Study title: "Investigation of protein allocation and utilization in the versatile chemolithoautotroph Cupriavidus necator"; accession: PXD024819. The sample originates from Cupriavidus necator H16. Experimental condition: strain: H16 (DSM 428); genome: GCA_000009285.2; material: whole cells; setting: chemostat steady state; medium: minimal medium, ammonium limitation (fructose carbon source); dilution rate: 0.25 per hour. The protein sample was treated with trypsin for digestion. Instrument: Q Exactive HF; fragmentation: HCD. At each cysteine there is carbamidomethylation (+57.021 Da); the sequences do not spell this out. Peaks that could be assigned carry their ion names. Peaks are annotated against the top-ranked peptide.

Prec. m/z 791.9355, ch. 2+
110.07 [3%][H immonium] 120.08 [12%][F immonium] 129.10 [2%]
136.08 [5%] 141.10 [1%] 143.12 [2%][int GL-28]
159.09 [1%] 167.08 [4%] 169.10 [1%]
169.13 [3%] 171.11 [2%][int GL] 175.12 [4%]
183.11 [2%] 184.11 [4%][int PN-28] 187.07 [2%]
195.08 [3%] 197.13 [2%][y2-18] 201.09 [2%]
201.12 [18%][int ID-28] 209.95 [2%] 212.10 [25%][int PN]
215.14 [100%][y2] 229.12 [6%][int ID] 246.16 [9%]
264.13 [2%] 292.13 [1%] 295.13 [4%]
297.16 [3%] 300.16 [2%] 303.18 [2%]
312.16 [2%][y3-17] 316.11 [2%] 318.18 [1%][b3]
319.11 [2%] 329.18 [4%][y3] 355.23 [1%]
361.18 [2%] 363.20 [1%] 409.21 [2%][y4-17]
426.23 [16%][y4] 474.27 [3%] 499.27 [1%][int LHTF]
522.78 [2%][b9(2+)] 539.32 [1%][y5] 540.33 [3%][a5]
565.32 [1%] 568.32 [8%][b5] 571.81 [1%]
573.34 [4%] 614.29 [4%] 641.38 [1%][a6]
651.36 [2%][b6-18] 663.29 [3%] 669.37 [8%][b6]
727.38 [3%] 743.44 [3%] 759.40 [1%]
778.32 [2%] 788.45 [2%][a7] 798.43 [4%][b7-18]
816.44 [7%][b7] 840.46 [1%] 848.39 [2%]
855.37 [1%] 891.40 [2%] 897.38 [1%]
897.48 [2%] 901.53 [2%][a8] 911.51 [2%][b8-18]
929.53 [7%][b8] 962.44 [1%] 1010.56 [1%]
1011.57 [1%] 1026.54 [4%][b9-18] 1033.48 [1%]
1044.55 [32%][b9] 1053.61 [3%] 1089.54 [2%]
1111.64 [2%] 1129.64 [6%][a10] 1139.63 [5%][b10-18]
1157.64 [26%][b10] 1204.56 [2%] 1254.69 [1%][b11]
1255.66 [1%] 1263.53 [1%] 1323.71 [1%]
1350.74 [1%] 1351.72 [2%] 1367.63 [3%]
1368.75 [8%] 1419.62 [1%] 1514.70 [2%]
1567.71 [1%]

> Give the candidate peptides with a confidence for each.
FGLLHTFIDIPNPV
ID confidence: confident

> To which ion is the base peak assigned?
The peak at m/z 215.14 is y2: the last 2 residues (PV), charge 1+.

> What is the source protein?
GTP cyclohydrolase 1 type 2 homolog (H16_A3400, Q0K6A3), residues 235 to 248.